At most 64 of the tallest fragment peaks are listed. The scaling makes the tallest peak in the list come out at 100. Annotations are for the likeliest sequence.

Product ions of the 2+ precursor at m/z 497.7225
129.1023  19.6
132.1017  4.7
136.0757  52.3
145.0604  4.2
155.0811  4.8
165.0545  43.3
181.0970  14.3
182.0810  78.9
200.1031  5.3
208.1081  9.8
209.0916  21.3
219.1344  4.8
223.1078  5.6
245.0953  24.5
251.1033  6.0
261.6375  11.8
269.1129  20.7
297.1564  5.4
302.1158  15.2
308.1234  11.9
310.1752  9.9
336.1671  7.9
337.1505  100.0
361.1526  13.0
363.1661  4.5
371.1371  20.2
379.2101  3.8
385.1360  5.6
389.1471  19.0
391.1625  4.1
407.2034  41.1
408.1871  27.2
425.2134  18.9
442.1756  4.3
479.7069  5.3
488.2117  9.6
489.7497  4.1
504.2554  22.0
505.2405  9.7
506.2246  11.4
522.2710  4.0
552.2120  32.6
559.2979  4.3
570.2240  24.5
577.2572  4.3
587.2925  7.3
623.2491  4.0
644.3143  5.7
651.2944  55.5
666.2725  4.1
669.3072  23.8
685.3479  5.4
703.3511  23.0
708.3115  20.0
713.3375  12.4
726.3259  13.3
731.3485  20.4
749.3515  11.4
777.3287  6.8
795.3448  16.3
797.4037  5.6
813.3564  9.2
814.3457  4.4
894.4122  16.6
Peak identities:
| m/z | ion |
|---|---|
| 337.15 | b3-NH3 |
| 182.08 | y1 |
| 651.29 | b6-H2O |
| 136.08 | Y immonium |
| 407.20 | b4-H2O |
| 552.21 | y5-H2O |
| 408.19 | b4-NH3 |
| 245.10 | internal-PM(+15.99) |
| 570.22 | y5 |
| 669.31 | b6 |
| 504.26 | b5-H2O |
| 209.09 | b2-NH3 |
| 269.11 | y2 |
| 708.31 | b7-H2O |
| 389.15 | internal-PM(+15.99)GS |
| 425.21 | b4 |
| 795.34 | b8-H2O |
| 302.12 | internal-PM(+15.99)G |
| 726.33 | b7 |
| 308.12 | y3-H2O |
| 506.22 | y5-CH4SO |
| 208.11 | b2-H2O |
| 505.24 | b5-NH3 |
| 813.36 | b8 |
| 336.17 | b3-H2O |
| 251.10 | y2-H2O |
| 297.16 | internal-PQA |
| 200.10 | internal-QA |
| 145.06 | internal-GS |
| 522.27 | b5 |
| 623.25 | y6-H2O |
ID: QPQAPM(+15.99)GSY
Certainty: 99%
Alternatives: none close
Modifications: oxidation on M6
Calculated monoisotopic mass: 993.4226 Da
Cleavages seen: 5 of 8
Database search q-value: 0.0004
Protein: Nuclear receptor coactivator 5 (NCOA5, Q9HCD5)
Neutral mass: 993.430 Da

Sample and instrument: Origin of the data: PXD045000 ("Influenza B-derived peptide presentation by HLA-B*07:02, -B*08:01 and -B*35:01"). The sample derives from Homo sapiens. Sample details: strain: C1R.B*35:01; material: B-lymphoblastoid cells; genotype: transfected with HLA-B*35:01; treatment: uninfected; extract: HLA class I peptides immunopurified with W6/32 antibody; fraction: pool 9. The analysis was done without digesting the sample with a protease. The instrument in this experiment was Q Exactive.